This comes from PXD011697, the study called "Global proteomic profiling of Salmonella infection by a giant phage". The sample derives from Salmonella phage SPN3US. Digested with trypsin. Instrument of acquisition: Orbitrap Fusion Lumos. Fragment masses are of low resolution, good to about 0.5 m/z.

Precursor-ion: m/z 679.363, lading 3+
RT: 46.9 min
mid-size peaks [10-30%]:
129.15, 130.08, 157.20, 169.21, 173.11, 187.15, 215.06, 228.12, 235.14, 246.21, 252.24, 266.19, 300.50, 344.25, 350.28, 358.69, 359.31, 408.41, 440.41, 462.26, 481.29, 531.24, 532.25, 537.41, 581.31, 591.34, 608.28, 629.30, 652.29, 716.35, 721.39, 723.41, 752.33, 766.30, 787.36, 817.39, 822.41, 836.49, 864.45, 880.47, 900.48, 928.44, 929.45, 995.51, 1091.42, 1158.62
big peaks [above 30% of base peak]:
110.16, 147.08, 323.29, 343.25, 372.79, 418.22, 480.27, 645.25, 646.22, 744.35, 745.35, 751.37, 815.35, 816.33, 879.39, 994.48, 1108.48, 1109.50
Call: RNM[Oxidation]INVALNN[Deamidated]GTLQHPVK
Confidence: 90%
Other candidates: n/a
Modified residues: oxidation on M3 and deamidation on N10
Chemical formula: C86H146N28O27S
Calculated monoisotopic mass: 2035.0633 Da
Intensity explained: 62%
Bonds covered: 15 of 17
Precursor neutral mass: 2035.067 Da
Residues whose order the peaks leave open: R1-M3
Fragment assignments: y1 147.08, y2 246.21, y3 343.25, y4 480.27, y5 608.28, y6 721.39, y7 822.41, y8 879.39, y8²⁺ 440.41, y9 994.48, y10 1108.48, b3 418.22, b4 531.24, b4²⁺ 266.19, b5 645.25, b5²⁺ 323.29, b6 744.35, b6²⁺ 372.79, b7 815.35, b7²⁺ 408.41, b8 928.44, y1-NH3 130.08, y2-H2O 228.12, y4-H2O 462.26, a6 716.35, a7 787.36, a8 900.48, a1 or y1-H2O 129.15, Imm-H 110.16, y4 13C 481.29, b5 13C 646.22, y8 13C 880.47, y9 13C 995.51